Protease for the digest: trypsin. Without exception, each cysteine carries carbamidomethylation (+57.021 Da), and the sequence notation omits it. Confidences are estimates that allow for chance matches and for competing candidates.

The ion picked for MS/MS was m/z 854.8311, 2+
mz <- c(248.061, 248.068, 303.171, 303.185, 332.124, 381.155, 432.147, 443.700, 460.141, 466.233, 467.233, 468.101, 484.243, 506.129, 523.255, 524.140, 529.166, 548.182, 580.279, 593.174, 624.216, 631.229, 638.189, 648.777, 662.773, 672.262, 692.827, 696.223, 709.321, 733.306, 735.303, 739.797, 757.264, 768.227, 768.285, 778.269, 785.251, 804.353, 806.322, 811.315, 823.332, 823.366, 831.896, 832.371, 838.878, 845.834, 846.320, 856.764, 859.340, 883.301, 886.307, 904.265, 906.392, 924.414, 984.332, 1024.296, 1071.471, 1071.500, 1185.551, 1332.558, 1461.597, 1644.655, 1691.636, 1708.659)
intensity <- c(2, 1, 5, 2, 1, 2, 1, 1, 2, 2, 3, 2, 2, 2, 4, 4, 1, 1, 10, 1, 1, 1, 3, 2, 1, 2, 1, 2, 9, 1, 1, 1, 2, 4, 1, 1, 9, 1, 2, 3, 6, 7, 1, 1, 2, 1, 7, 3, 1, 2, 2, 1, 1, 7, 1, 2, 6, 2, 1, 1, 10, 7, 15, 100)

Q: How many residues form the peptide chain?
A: The peptide has 15 residues.

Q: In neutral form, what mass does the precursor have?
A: Result 1707.648 Da; calc: (m/z − 1.00728) × 2.

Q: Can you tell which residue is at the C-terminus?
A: That is arginine (R).

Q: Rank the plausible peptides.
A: SCEM[Oxidation]NFTNEGGYAGR
Estimated probability: 99%

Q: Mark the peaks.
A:
303.171	y3 +AGR
466.233	y4 +Y
523.255	y5 +G
580.279	y6 +G
709.321	y7 +E
823.366	y8 +N
924.414	y9 +T
1071.471	y10 +F
1332.558	y12 +M[Oxidation]N
1461.597	y13 +E
811.315	y14 2+ +C
248.068	b2 +SC
524.140	b4 +EM[Oxidation]
638.189	b5 +N
785.251	b6 +F
886.307	b7 +T
806.322	y8-NH3
906.392	y9-H2O
506.129	b4-H2O
768.227	b6-NH3
757.264	a6
845.834	parent-H2O 2+
846.320	parent-NH3 2+
1708.659	parent

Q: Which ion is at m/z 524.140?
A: mz=524.140; ion=b4; description=the first 4 residues (SCEM), charge 1+

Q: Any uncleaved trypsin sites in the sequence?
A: None were missed.

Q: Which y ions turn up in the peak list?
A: y3, y4, y5, y6, y7, y8, y9, y10, y12, y13 and y14.

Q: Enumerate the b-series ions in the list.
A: b2, b4, b5, b6 and b7.